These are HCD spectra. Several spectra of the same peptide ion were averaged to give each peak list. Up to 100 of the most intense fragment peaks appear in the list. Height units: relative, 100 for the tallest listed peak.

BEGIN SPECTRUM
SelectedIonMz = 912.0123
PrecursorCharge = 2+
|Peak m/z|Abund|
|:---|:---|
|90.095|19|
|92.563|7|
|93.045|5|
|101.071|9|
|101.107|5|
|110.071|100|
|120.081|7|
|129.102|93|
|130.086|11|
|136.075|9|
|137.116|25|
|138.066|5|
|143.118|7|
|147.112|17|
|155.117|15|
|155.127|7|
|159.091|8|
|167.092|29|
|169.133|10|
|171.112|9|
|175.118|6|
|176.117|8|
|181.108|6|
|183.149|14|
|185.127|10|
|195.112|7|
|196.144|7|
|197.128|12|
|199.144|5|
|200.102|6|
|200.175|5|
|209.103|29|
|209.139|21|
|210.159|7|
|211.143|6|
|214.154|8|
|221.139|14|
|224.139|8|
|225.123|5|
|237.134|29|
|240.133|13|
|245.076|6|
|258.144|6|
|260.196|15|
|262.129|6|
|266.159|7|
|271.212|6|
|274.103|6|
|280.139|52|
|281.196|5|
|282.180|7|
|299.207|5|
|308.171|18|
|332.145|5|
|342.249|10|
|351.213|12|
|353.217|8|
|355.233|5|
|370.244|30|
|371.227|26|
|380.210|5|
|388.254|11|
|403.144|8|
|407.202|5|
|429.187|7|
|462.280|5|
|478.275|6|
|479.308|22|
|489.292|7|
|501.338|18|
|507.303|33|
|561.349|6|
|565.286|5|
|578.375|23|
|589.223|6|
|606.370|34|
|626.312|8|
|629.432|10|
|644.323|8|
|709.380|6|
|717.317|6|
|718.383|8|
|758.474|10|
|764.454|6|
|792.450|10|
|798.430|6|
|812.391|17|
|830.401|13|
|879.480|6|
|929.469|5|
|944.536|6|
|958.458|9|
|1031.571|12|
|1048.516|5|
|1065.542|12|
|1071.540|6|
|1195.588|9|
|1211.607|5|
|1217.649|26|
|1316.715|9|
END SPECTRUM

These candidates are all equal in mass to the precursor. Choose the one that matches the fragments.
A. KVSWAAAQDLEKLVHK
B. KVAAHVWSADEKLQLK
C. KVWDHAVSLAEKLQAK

The answer is B, KVAAHVWSADEKLQLK. Number of matched b and y ions: 2 for A, 19 for B and 2 for C.

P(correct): 0.99
Annotation:
mz,ion
101.07,imm(Q)
101.11,a1
110.07,imm(H)
129.10,y1-H2O
130.09,y1-NH3
147.11,y1
159.09,imm(W)
200.18,a2
210.16,b2-H2O
211.14,b2-NH3
260.20,y2
271.21,a3
274.10,internal SAD
280.14,internal AAH
281.20,b3-H2O
282.18,b3-NH3
299.21,b3
308.17,internal AHV
342.25,a4
353.22,b4-NH3
355.23,internal LQL
370.24,b4
371.23,y3-NH3
388.25,y3
403.14,internal SADE
479.31,a5
489.29,b5-H2O
501.34,y4
507.30,b5
578.38,a6
606.37,b6
629.43,y5
709.38,b13-H2O++
718.38,b13++
758.47,y6
764.45,a7
792.45,b7
798.43,y14++
879.48,b8
944.54,y8
1031.57,y9
1048.52,b10-NH3
1065.54,b10
1217.65,y10
1316.72,y11